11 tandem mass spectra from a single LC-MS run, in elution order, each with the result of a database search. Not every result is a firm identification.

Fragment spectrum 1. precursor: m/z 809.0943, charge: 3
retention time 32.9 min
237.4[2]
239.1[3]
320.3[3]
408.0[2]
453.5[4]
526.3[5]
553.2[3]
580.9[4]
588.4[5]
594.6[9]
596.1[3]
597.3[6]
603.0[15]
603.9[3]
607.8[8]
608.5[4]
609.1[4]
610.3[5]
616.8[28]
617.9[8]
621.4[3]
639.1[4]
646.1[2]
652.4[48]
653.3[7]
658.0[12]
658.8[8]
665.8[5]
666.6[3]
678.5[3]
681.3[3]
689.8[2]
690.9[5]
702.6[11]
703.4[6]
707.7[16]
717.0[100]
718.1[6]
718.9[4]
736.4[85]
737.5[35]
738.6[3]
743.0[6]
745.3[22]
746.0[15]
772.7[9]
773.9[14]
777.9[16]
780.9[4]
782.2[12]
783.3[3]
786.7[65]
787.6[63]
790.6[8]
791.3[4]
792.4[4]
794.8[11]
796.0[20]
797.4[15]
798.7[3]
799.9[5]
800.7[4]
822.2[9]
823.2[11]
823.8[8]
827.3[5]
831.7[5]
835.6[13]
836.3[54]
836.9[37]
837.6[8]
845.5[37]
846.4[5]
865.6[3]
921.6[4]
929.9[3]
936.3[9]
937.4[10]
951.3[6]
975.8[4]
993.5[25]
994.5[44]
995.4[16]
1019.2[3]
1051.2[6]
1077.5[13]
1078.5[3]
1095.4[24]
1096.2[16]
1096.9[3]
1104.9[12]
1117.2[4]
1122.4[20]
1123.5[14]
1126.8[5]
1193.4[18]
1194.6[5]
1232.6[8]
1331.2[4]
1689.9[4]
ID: LN(-17.03)GADIARAETHAEGTVPLHTLR
Match probability: 55%
Competing matches: something else, 45%
Peak annotations:
526.3 → y(4)
597.3 → y(11)^2
616.8 → b(12)^2
652.4 → b(13)^2
658.0 → y(18)^3
665.8 → y(12)^2
717.0 → b(14)^2
736.4 → y(6)
737.5 → y(6) 13C
745.3 → b(15)^2
780.9 → y(14)^2
786.7 → b(16)-H2O^2
796.0 → b(16)^2
835.6 → y(7)
836.3 → b(17)-H2O^2
845.5 → b(17)^2
929.9 → y(17)^2
936.3 → y(8)
993.5 → y(9)
994.5 → b(10)
995.4 → b(10) 13C
1077.5 → b(11)-H2O
1078.5 → b(11)-H2O 13C
1095.4 → b(11)
1122.4 → y(10)
1123.5 → y(10) 13C
1193.4 → y(11)
1194.6 → y(11) 13C
1232.6 → b(12)
1689.9 → b(17)

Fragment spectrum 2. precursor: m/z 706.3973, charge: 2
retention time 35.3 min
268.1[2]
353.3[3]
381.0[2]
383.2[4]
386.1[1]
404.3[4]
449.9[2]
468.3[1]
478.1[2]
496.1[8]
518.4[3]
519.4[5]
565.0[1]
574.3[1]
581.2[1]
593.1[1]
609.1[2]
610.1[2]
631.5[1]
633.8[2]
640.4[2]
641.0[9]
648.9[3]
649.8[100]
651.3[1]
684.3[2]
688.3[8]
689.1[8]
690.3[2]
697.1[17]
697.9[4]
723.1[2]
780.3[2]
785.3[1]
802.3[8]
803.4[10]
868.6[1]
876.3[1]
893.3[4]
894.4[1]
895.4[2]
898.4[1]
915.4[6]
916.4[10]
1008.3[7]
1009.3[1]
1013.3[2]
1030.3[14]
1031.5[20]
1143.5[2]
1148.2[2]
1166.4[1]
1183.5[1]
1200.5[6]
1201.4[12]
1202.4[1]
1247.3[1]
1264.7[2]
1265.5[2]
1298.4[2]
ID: IPGIDINGLN(+0.98)GTVK
Match probability: 55%
Competing matches: IPGIDIN(+0.98)GLNGTVK, 35%
Localization is not certain.
Peak annotations under the best match:
268.1 → b(3)
353.3 → a(4)
381.0 → b(4)
404.3 → y(4)
496.1 → b(5)
519.4 → y(5)
609.1 → b(6)
641.0 → y(13)-H2O^2
649.8 → y(13)^2
689.1 → y(7)
690.3 → y(7) 13C
697.1 → precursor-H2O^2
723.1 → b(7)
803.4 → y(8)
893.3 → b(9)
894.4 → b(9) 13C
916.4 → y(9)
1008.3 → b(10)
1009.3 → b(10) 13C
1013.3 → y(10)-H2O
1031.5 → y(10)
1201.4 → y(12)
1202.4 → y(12) 13C
1265.5 → b(13)

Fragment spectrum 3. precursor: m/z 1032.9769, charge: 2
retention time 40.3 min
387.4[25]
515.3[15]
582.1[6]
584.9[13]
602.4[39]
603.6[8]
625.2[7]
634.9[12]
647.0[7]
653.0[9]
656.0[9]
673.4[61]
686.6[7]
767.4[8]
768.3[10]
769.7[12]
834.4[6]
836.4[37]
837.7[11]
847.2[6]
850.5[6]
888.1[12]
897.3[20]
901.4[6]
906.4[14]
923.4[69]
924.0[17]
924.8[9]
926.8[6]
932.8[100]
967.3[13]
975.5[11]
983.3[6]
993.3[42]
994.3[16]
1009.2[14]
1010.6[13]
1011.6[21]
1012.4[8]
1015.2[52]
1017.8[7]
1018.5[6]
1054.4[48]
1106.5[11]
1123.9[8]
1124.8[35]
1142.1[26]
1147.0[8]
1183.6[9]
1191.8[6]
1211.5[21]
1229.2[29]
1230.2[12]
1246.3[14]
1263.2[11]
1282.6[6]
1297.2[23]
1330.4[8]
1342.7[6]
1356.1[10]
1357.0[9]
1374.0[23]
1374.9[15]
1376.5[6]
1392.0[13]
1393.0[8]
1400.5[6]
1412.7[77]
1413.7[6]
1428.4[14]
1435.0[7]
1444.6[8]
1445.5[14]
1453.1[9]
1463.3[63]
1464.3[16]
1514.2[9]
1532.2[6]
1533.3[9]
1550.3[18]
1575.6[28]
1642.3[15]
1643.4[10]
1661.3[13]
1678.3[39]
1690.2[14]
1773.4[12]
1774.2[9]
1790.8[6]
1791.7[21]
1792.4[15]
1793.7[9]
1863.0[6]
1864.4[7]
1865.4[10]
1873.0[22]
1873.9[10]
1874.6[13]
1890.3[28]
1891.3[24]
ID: TVAW(+31.99)YDNEMSYASQLVR
Match probability: 90%
PTMs: dioxidation on W4; Bond coverage: 14 of 16
Peak annotations:
387.4 → y(3)
515.3 → y(4)
602.4 → y(5)
603.6 → y(5) 13C
625.2 → a(5)
653.0 → b(5)
673.4 → y(6)
768.3 → b(6)
836.4 → y(7)
897.3 → y(14)^2
906.4 → y(8)-NH3
923.4 → y(8)
932.8 → y(15)^2
983.3 → a(8)
993.3 → b(8)-H2O
1054.4 → y(9)
1183.6 → y(10)
1211.5 → b(10)-H2O
1229.2 → b(10)
1230.2 → b(10) 13C
1412.7 → y(12)
1413.7 → y(12) 13C
1445.5 → b(12)-H2O
1463.3 → b(12)
1464.3 → b(12) 13C
1575.6 → y(13)
1678.3 → b(14)
1791.7 → b(15)
1793.7 → y(14)

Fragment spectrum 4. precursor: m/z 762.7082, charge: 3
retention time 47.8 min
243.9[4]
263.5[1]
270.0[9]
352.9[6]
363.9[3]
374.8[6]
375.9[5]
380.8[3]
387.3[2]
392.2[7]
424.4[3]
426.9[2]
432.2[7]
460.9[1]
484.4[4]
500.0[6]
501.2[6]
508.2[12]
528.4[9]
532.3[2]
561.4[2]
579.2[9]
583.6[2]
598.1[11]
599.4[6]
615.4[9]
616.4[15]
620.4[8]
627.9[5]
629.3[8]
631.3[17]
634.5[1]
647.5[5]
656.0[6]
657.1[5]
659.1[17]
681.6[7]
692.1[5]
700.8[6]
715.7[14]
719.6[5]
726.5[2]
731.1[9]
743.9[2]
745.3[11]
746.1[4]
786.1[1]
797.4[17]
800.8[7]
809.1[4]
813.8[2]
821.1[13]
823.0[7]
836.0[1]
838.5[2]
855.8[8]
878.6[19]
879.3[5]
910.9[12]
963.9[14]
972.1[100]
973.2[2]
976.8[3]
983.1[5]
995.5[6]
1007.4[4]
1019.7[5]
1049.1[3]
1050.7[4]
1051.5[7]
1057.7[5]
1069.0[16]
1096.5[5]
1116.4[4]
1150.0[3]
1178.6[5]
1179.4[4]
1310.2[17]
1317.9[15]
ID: WGVWYYNPEDPSIFVEKR picked at isotope +1
Match probability: 75%
Competing matches: something else, 25%
Peak annotations:
432.2 → y(3)
598.1 → b(9)^2
656.0 → b(10)^2
659.1 → y(11)^2
715.7 → y(12)^2
797.4 → y(13)^2
878.6 → y(7)
972.1 → y(15)^2

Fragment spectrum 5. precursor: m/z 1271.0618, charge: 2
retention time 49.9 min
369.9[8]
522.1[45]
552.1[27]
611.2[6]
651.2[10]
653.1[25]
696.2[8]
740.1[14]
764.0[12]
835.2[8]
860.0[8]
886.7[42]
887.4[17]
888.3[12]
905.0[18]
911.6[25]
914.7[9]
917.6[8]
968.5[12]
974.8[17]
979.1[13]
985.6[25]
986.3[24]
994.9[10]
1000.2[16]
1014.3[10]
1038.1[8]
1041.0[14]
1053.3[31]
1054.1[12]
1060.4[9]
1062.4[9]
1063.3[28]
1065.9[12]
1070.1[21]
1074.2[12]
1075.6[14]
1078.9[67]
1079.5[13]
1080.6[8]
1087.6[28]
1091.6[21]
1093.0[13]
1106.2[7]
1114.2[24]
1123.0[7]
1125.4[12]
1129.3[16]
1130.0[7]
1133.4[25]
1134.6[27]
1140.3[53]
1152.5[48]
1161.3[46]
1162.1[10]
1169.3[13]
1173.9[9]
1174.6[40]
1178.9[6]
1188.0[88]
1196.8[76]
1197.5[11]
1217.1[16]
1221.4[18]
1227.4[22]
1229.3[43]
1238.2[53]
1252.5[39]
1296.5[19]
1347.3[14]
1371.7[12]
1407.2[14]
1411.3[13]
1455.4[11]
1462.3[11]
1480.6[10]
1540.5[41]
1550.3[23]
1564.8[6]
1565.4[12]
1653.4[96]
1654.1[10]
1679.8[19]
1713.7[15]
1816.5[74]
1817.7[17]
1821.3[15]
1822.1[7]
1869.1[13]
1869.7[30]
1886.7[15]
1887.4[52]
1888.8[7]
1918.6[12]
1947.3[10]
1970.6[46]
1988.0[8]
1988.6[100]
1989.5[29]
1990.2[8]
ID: ALNEM(+15.99)REDGTYDEIYATWFAE picked at isotope +1
Match probability: 99%
PTMs: oxidation on M5; Bond coverage: 11 of 20
Peak annotations:
552.1 → y(4)
653.1 → y(5)
994.9 → b(17)^2
1000.2 → y(8)
1129.3 → y(9)
1133.4 → b(10)
1161.3 → b(19)^2
1196.8 → b(20)^2
1296.5 → b(11)
1411.3 → b(12)
1540.5 → b(13)
1565.4 → y(13)
1653.4 → b(14)
1816.5 → b(15)
1817.7 → b(15) 13C
1970.6 → b(17)-H2O
1988.6 → b(17)
1989.5 → b(17) 13C

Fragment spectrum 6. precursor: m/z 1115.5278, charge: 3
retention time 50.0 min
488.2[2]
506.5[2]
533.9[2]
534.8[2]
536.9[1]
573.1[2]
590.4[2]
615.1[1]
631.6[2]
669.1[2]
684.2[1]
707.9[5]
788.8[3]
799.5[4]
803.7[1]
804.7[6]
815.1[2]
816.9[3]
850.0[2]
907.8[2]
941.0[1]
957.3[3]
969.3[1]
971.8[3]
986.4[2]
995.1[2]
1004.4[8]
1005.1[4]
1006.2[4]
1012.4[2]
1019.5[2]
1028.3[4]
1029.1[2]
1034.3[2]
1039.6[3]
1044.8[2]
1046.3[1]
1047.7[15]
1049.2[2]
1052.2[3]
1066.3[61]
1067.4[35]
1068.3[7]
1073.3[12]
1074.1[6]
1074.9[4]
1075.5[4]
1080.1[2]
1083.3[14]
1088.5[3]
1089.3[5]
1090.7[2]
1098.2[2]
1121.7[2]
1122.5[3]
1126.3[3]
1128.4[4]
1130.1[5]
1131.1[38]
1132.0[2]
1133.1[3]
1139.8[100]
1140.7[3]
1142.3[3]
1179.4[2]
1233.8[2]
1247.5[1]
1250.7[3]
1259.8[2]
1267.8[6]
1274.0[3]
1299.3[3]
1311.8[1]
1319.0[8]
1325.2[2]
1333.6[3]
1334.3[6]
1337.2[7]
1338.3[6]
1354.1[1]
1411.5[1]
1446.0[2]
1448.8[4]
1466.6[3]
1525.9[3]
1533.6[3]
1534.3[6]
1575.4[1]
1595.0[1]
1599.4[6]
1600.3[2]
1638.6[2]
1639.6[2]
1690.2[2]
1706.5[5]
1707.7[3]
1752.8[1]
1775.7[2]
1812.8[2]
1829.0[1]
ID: DVDGFHPM(+15.99)NVGNFFLGNESALPC(+57.02)TPYGIMK picked at isotope +1
Match probability: 50%
Competing matches: DVDGFHPM(+15.99)NVGNFFLGN(+0.98)ESALPC(+57.02)TPYGIMK, 30%; DVDGFHPM(+15.99)NVGN(+0.98)FFLGNESALPC(+57.02)TPYGIMK, 15%
Deamidation and a 13C precursor both add about 1 Da.
Peak annotations under the best match:
533.9 → b(5)
669.1 → y(12)^2
1004.4 → b(18)^2
1047.7 → b(19)^2
1049.2 → y(9)-NH3
1066.3 → y(9)
1067.4 → y(9) 13C
1083.3 → b(20)^2
1131.1 → b(21)-NH3^2
1139.8 → b(21)^2
1267.8 → b(23)^2
1299.3 → b(12)
1319.0 → b(24)^2
1466.6 → y(13)
1533.6 → b(28)^2
1706.5 → b(15)
1707.7 → b(15) 13C

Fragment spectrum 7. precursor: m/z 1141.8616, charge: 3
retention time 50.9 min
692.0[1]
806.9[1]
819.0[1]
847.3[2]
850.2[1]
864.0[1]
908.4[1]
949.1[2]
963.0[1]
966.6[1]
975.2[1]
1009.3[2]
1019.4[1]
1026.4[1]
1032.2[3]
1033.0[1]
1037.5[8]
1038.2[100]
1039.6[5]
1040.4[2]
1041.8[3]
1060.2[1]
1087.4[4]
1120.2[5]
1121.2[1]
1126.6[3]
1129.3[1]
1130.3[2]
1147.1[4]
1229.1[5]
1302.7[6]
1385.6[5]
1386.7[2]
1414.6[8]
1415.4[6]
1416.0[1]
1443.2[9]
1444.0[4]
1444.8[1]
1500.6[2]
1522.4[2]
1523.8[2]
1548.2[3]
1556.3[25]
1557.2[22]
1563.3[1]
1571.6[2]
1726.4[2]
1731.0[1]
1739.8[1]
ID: YM(+15.99)PEGPQFYPDDQVTDHPEYFVVSEFIR picked at isotope +2
Match probability: 75%
Competing matches: YM(+15.99)PEGPQFYPDDQ(+0.98)VTDHPEYFVVSEFIR picked at isotope +1, 10%; something else, 15%
Deamidation and a 13C precursor both add about 1 Da.
Peak annotations under the best match:
1038.2 → y(26)^3
1147.1 → y(19)^2
1229.1 → y(20)^2
1385.6 → y(11)
1386.7 → y(11) 13C
1414.6 → y(23)^2
1443.2 → y(24)^2
1556.3 → y(26)^2

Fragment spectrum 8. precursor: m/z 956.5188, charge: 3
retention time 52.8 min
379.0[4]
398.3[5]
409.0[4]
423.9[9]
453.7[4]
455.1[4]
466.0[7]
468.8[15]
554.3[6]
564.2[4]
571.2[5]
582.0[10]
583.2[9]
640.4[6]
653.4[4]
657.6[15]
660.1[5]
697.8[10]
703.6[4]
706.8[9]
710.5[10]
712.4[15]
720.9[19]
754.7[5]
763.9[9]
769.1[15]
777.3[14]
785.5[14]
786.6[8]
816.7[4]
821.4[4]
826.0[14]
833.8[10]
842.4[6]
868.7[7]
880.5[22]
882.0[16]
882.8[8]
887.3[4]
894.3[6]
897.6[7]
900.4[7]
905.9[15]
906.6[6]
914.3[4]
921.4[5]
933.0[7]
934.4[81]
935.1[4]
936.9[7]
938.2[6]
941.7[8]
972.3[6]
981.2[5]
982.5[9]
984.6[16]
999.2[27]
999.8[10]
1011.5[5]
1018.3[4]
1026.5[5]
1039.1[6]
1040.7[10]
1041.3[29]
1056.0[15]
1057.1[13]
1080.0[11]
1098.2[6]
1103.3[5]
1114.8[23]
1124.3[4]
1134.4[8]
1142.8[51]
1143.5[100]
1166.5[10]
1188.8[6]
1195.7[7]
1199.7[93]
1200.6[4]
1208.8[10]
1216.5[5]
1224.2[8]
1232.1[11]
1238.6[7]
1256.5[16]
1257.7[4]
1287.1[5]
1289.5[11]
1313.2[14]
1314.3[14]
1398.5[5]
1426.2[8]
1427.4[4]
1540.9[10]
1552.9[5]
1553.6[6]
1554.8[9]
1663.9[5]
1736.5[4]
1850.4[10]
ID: AGVQLLGFNVGPMRLPLTDADQAVIDR picked at isotope +1
Match probability: 99%
PTMs: none; Bond coverage: 13 of 26
Peak annotations:
468.8 → b(5)
582.0 → b(6)
720.9 → b(14)^2
769.1 → b(8)-NH3
777.3 → b(15)^2
826.0 → b(16)^2
880.5 → y(24)^3
882.0 → b(17)^2 or b(9)-H2O
887.3 → y(8)
905.9 → y(16)^2
934.4 → y(17)^2
999.2 → b(10)
1041.3 → y(19)^2
1103.3 → y(10)
1114.8 → y(20)^2
1143.5 → y(21)^2
1199.7 → y(22)^2
1289.5 → b(25)^2
1313.2 → y(12)
1314.3 → y(12) 13C
1553.6 → b(15)

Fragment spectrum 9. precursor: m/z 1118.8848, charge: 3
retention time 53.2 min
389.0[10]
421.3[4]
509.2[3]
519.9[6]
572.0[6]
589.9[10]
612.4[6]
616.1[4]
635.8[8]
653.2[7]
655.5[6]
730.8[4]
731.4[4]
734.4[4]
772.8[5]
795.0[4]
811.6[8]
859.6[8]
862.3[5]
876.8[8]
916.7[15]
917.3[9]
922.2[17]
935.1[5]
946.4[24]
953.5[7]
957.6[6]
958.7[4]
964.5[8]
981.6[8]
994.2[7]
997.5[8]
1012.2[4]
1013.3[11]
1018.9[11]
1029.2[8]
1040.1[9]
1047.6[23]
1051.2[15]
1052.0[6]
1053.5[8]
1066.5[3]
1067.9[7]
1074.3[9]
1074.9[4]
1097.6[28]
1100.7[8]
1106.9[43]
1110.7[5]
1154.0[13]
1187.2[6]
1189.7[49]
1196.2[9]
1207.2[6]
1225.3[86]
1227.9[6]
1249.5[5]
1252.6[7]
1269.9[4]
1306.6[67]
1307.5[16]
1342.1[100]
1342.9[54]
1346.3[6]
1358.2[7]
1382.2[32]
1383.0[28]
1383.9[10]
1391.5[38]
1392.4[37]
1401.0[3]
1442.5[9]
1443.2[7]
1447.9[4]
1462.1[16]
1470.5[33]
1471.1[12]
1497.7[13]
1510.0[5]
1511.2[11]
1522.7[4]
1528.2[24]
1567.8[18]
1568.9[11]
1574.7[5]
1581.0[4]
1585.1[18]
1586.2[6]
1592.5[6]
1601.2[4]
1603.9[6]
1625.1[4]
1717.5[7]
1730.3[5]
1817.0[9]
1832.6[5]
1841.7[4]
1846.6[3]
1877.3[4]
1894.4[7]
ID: ALDNGTVAYAALDVFDEEPLPAASPLWNHEK picked at isotope +1
Match probability: 95%
PTMs: none; Bond coverage: 16 of 30
Peak annotations:
509.2 → y(4)-H2O
795.0 → y(14)^2
859.6 → y(15)^2
916.7 → y(16)^2
981.6 → y(17)-H2O^2
1018.9 → y(28)^3
1040.1 → y(18)^2
1047.6 → b(11)
1053.5 → b(20)^2
1097.6 → y(19)^2
1154.0 → y(20)^2
1189.7 → y(21)^2
1207.2 → b(24)-H2O^2
1225.3 → y(22)^2
1249.5 → y(11)
1306.6 → y(23)^2
1342.1 → y(24)^2
1391.5 → y(25)^2
1442.5 → y(26)^2
1470.5 → y(27)^2
1528.2 → y(28)^2
1585.1 → y(29)^2

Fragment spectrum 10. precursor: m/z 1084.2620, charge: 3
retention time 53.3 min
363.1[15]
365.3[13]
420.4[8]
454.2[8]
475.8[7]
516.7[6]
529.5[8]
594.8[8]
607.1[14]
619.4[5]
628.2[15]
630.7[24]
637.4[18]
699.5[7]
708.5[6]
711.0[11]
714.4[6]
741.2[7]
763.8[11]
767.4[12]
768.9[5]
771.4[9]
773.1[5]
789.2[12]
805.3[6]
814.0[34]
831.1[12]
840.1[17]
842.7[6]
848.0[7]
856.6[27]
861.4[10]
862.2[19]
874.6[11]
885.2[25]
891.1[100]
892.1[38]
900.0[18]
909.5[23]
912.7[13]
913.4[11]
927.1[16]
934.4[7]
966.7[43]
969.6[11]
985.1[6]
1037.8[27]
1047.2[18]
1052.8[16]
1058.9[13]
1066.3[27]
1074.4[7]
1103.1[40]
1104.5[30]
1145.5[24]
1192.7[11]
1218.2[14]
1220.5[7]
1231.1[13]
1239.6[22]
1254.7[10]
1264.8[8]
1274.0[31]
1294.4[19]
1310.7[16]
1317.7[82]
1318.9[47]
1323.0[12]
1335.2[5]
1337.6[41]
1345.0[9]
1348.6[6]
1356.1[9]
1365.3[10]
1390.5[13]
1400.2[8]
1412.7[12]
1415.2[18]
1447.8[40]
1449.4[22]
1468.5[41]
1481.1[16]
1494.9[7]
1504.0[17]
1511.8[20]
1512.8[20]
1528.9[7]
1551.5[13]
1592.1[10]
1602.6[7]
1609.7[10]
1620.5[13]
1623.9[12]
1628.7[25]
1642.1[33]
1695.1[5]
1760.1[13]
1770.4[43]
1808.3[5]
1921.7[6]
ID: AVEYDPNRTANIALIQ(+0.98)YVDGIKTYIIAPK
Match probability: 15%
Competing matches: AVEYDPNRTANIALIQYVDGIKTYIIAPK picked at isotope +1, 15%; something else, 70%
Deamidation and a 13C precursor both add about 1 Da.
Peak annotations under the best match:
708.5 → b(13)^2
771.4 → b(7)-H2O
789.2 → b(7)
862.2 → y(15)^2
909.5 → y(16)-H2O^2
1074.4 → b(19)^2
1103.1 → b(20)^2 or y(20)^2
1274.0 → b(23)^2
1317.7 → y(12)
1337.6 → y(24)^2
1356.1 → b(24)^2
1412.7 → b(25)^2
1468.5 → b(26)^2
1504.0 → b(27)^2
1609.7 → y(14)

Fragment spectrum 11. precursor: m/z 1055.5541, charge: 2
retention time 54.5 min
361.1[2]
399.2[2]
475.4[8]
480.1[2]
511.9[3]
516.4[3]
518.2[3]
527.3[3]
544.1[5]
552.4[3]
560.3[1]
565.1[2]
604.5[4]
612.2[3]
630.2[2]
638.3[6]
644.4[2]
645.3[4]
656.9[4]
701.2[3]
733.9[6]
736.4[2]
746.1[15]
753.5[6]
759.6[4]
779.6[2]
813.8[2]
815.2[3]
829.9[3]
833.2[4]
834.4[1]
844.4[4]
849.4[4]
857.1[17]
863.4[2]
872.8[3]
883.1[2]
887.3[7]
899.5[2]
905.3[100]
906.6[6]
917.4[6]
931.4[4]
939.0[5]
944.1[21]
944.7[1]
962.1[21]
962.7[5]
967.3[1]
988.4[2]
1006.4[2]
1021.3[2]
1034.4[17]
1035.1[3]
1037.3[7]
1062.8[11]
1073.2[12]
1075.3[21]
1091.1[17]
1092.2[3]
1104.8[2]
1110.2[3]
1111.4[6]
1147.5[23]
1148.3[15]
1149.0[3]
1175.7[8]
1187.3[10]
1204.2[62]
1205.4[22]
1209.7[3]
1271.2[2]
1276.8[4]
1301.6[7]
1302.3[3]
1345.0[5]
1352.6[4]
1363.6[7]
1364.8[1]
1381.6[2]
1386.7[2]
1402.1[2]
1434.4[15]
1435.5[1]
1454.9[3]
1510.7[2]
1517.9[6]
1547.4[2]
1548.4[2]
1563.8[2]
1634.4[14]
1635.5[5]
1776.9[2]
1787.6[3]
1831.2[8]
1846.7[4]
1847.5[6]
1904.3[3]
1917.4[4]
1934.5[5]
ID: YGIIDIASELEPGLYNVSR picked at isotope +1
Match probability: 99%
PTMs: none; Bond coverage: 10 of 18
Peak annotations:
361.1 → y(3)
475.4 → y(4)
544.1 → b(5)-H2O
638.3 → y(5)
746.1 → b(7)
815.2 → b(8)-H2O
833.2 → b(8)
887.3 → y(8)-H2O
905.3 → y(8)
962.1 → b(9)
1034.4 → y(9)
1075.3 → b(10)
1147.5 → y(10)
1204.2 → b(11)
1205.4 → b(11) 13C
1301.6 → b(12)
1363.6 → y(12)
1364.8 → y(12) 13C
1434.4 → y(13)
1435.5 → y(13) 13C
1634.4 → b(15)
1635.5 → b(15) 13C

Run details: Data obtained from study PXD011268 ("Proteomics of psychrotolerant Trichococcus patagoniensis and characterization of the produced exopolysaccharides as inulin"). Material from Trichococcus patagoniensis was analysed. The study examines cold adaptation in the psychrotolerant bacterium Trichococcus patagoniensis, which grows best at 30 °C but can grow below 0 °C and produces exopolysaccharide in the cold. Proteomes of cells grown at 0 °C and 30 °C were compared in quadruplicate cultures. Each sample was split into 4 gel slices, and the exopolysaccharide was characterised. Recorded for this sample: strain: DSM 18806T; material: cells; treatment: growth at 30 °C; extract: French press lysate, in-gel tryptic digest; fraction: gel slice c. Enzyme used for proteolysis: trypsin. Fragmentation by CID; spectra measured on LTQ Orbitrap. The fragment scans are low resolution (about ±0.5 m/z).